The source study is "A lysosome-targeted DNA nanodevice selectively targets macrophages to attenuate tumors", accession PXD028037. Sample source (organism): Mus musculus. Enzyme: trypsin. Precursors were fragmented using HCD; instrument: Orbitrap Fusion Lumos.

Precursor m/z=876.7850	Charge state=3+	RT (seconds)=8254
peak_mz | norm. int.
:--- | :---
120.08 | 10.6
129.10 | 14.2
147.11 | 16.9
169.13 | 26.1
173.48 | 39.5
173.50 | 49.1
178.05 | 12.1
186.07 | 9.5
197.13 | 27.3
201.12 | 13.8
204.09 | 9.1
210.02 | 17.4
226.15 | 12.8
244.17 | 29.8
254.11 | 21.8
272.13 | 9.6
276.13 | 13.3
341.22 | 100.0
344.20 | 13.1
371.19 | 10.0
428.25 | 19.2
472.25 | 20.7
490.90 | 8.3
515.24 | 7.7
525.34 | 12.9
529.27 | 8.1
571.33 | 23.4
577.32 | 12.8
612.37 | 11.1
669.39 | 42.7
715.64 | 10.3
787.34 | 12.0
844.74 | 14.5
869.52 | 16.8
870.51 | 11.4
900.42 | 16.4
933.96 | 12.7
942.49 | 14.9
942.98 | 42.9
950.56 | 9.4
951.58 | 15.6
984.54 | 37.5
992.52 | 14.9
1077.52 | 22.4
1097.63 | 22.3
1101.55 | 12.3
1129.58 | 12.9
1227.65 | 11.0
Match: SSPVFQVPKDDTTELDSLGLASPPK, 0.99
PTMs: none; Error: +0.1 ppm; Backbone bonds with an ion: 13 of 24; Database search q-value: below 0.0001; Source protein: Predicted gene, 56451 (Gm56451, A0A338P6I9); Taxon: Mus musculus; Neutral mass: 2627.333 Da
Interpreted peaks:
147.11,y1
244.17,y2
341.22,y3
428.25,y4
612.37,y6
669.39,y7
869.52,y9
984.54,y10
1097.63,y11
942.49,y18++
1129.58,y21++
1227.65,y23++
272.13,b3
371.19,b4
129.10,y1-H2O
226.15,y2-H2O
933.96,y18-NH3++
254.11,b3-H2O
169.13,int. PV-CO
197.13,int. PV
201.12,int. SL
276.13,int. FQ
344.20,int. PVF
472.25,int. PVFQ
571.33,int. PVFQV
120.08,imm F